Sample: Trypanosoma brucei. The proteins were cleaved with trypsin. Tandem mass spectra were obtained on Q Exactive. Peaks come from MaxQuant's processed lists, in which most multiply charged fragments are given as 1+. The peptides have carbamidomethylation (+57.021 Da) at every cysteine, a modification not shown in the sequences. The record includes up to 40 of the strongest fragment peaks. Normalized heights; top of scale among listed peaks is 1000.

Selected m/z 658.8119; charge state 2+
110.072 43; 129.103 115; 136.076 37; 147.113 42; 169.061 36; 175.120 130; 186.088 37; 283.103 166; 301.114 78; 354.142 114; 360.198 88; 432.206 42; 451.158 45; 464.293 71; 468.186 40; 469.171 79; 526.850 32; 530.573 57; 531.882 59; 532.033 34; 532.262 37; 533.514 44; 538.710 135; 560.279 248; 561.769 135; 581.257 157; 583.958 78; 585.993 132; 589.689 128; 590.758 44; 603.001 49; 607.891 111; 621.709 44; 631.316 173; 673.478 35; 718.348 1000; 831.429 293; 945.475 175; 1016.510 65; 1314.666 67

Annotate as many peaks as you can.
175.120: y1 +R | 360.198: y3 +AN | 560.279: y5 +AE | 631.316: y6 +A | 718.348: y7 +S | 831.429: y8 +I | 945.475: y9 +N | 1016.510: y10 +A | 301.114: b3 +EGN | 169.061: b2-18 | 283.103: b3-18 | 354.142: b4-18 | 468.186: b5-18 | 469.171: b5-17 | 186.088: internal-NA

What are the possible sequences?
EGNANISAAEANR, probability 0.99